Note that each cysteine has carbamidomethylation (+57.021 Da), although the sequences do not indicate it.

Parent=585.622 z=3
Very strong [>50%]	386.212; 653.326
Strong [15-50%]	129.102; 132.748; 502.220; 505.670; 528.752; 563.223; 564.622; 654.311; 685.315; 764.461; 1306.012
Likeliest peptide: YHRRPGSM(ox)GPVDPNR
Match probability: 0.60
Alternatives: something else, 0.40
Observed mass: 1753.844 Da
Explained peaks:
386.212  y3
685.315  b12(2+)

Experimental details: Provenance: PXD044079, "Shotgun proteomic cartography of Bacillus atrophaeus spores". Sample: Bacillus atrophaeus ATCC 9372. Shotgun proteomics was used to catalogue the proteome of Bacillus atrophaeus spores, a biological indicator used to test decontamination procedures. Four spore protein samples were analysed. Sample conditions: strain: ATCC 9372; material: spores; extract: SDS-PAGE single band, trypsin digest. Peptides were produced with trypsin as the protease. What were the spectra measured on? Q Exactive HF.